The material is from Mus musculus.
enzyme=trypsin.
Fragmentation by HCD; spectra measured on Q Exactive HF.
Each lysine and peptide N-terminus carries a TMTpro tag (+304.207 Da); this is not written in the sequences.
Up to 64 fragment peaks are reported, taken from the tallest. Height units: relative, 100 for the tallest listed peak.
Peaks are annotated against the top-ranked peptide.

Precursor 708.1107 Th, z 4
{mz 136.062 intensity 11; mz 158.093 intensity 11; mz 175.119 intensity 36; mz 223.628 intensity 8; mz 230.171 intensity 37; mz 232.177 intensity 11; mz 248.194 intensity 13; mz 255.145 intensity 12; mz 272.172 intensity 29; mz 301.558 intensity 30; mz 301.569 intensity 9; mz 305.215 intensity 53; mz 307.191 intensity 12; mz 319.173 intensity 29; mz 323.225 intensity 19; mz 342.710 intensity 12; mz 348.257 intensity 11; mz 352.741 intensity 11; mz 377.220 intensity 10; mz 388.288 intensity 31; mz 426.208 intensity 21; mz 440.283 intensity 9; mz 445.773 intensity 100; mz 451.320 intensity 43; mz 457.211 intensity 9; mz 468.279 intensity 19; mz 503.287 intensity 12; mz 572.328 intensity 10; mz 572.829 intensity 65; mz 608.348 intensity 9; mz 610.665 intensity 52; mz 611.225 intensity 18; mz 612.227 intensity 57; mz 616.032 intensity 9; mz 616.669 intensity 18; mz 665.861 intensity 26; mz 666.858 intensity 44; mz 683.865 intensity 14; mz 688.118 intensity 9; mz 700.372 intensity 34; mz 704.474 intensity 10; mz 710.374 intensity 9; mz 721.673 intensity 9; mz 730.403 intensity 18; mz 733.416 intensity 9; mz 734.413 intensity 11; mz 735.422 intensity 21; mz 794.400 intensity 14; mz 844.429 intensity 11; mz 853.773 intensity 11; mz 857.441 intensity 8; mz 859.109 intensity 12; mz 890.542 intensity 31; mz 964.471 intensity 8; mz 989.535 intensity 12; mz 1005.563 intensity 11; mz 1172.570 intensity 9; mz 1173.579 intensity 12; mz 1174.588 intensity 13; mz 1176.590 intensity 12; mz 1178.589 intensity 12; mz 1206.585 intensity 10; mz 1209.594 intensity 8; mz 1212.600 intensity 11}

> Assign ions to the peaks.
y1 +R: 175.119
y2 +P: 272.172
y3 +K: 704.474
y3++: 352.741
y5 +GE: 890.542
y5++: 445.773
y6 +D: 1005.563
y6++: 503.287
y9++ +PTE: 666.858
b1 +Y: 468.279
b4++ +KED: 572.829
b5++ +A: 608.348
b6++ +D: 665.861
y1-NH3: 158.093
y2-NH3: 255.145
y12-H3PO4++: 794.400
y15-H2O++: 1172.570
b7-H3PO4++: 700.372
a1: 440.283
intact tag: 305.215

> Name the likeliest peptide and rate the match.
YKEDADS(ph)PTEDGEKPR (almost certain)

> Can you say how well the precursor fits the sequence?
The deviation from the calculated m/z of 708.1086 is +3.0 ppm.

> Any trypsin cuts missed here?
missed=1; after K2.

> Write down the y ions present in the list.
y1, y2, y3, y5, y6 and y9.

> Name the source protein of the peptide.
E3 ubiquitin-protein ligase MGRN1 (Mgrn1, Q9D074), residues 100 to 115.